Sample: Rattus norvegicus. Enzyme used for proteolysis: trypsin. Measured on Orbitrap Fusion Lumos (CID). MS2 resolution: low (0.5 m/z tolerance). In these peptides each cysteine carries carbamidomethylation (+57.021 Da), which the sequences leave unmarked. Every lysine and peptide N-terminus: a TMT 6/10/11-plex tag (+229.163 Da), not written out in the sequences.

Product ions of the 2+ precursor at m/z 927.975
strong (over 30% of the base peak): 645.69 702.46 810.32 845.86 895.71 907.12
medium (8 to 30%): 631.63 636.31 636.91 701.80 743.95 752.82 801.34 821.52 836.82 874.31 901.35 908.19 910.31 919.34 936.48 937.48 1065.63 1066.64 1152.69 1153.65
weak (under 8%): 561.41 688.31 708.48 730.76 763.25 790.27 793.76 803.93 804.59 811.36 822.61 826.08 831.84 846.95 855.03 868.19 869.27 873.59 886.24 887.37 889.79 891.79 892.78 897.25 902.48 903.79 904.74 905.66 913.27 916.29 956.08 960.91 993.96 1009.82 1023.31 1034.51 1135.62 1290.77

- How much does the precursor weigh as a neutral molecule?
  1853.935 Da, obtained as 2 × (m/z − 1.00728).

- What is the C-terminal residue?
  Phenylalanine, written F.

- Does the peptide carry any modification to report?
  No modifications to list.

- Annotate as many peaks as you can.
  561.41 b3, 645.69 b9++, 708.48 b4, 790.27 y7, 810.32 b12++, 821.52 b5, 845.86 b13++, 901.35 y8-H2O, 902.48 y8-H2O isotope, 936.48 b6, 1034.51 y9, 1065.63 b7, 1152.69 b8

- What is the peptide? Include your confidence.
  - AFIFIDESHITDAF (99%)

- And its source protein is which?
  Alpha-1-inhibitor 3 (A1i3, P14046), residues 1057 to 1070 (not unique: other genes encoding it, 4).

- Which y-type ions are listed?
  y7 and y9.

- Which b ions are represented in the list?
  b3, b4, b5, b6, b7, b8, b9, b12 and b13.